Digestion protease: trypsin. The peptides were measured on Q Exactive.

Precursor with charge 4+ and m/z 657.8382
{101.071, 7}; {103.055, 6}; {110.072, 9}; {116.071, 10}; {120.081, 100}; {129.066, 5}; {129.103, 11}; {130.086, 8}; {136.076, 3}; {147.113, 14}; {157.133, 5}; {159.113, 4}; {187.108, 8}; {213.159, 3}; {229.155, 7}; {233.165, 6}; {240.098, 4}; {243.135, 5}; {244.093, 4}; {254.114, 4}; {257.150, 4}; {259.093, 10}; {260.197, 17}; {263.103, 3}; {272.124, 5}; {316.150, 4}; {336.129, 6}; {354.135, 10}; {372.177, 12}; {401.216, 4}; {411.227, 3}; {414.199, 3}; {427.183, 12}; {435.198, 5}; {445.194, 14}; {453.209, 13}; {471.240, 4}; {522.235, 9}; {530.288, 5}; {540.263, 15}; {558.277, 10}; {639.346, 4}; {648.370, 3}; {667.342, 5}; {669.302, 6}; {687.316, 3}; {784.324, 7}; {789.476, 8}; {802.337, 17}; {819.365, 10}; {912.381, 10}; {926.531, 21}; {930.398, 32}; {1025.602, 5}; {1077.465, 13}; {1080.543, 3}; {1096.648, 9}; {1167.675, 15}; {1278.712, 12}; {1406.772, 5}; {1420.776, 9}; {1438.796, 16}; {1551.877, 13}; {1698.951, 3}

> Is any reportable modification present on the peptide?
Yes, the peptide bears methylation on E11.

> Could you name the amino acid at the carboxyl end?
Lysine, K.

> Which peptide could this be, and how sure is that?
ESHVSFDQFLE[Methyl]QAAVHSTELVLK 90%

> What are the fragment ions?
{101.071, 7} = Q immonium; {103.055, 6} = unknown; {110.072, 9} = H immonium; {116.071, 10} = unknown; {120.081, 100} = F immonium; {129.066, 5} = unknown; {129.103, 11} = y1-H2O; {130.086, 8} = y1-NH3; {136.076, 3} = unknown; {147.113, 14} = y1; {157.133, 5} = unknown; {159.113, 4} = internal VS-CO; {187.108, 8} = internal VS; {213.159, 3} = internal LV; {229.155, 7} = internal LE[Methyl]-CO; {233.165, 6} = unknown; {240.098, 4} = unknown; {243.135, 5} = internal EL; {244.093, 4} = internal DQ; {254.114, 4} = internal E[Methyl]Q-H2O; {257.150, 4} = internal LE[Methyl]; {259.093, 10} = unknown; {260.197, 17} = y2; {263.103, 3} = internal FD; {272.124, 5} = internal E[Methyl]Q; {316.150, 4} = unknown; {336.129, 6} = b3-H2O; {354.135, 10} = unknown; {372.177, 12} = unknown; {401.216, 4} = unknown; {411.227, 3} = unknown; {414.199, 3} = internal E[Methyl]QAA; {427.183, 12} = unknown; {435.198, 5} = b4-H2O; {445.194, 14} = unknown; {453.209, 13} = b4; {471.240, 4} = internal HVSF; {522.235, 9} = b5-H2O; {530.288, 5} = unknown; {540.263, 15} = unknown; {558.277, 10} = unknown; {639.346, 4} = unknown; {648.370, 3} = y12(2+); {667.342, 5} = unknown; {669.302, 6} = b6-H2O; {687.316, 3} = b6; {784.324, 7} = b7-H2O; {789.476, 8} = y7; {802.337, 17} = b7; {819.365, 10} = unknown; {912.381, 10} = b8-H2O; {926.531, 21} = y8; {930.398, 32} = b8; {1025.602, 5} = y9; {1077.465, 13} = b9; {1080.543, 3} = unknown; {1096.648, 9} = y10; {1167.675, 15} = y11; {1278.712, 12} = y12-NH3; {1406.772, 5} = unknown; {1420.776, 9} = y13-H2O; {1438.796, 16} = y13; {1551.877, 13} = y14; {1698.951, 3} = y15

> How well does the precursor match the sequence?
The error is +0.2 ppm relative to the theoretical m/z of 657.8381.

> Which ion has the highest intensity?
Assignment for m/z 120.081: F immonium, i.e. the immonium ion of phenylalanine.

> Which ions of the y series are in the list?
y1, y2, y7, y8, y9, y10, y11, y12, y13, y14 and y15.

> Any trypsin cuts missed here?
Missed sites: 0.